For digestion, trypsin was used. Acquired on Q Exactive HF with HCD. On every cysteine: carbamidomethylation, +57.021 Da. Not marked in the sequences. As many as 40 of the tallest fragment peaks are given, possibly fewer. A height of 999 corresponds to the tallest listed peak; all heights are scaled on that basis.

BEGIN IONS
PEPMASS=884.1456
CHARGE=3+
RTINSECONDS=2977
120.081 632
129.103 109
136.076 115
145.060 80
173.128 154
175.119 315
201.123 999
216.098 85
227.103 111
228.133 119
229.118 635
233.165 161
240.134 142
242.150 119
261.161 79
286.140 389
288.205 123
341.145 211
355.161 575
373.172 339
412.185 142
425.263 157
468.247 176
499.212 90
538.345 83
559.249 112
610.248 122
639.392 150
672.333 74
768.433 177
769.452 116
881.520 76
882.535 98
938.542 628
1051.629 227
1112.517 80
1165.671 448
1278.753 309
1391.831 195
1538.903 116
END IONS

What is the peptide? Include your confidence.
DLGSIQSPENAFLLNLGLETLHLR (high)

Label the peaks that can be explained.
a2	201.12
b2	229.12
immonium F	120.08
y8	938.54
b4-H2O	355.16
y10	1165.67
b3	286.14
b4	373.17
y1	175.12
y11	1278.75
y9	1051.63
internal PEN	341.15
y12	1391.83
y6	768.43
b5-H2O	468.25
y3	425.26
y5	639.39
internal PENA	412.19
y2	288.21
internal LN	228.13
internal IQ	242.15
y13	1538.90
internal PENAF	559.25
internal PE	227.10
internal QS	216.10
y4	538.35
internal GS	145.06
b11	1112.52
y4-NH3²⁺	261.16
y7	881.52
internal PENAFL	672.33

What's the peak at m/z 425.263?
The signal at m/z 425.263 corresponds to y3, namely the last 3 residues (HLR), charge 1+.

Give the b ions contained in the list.
b2, b3, b4 and b11.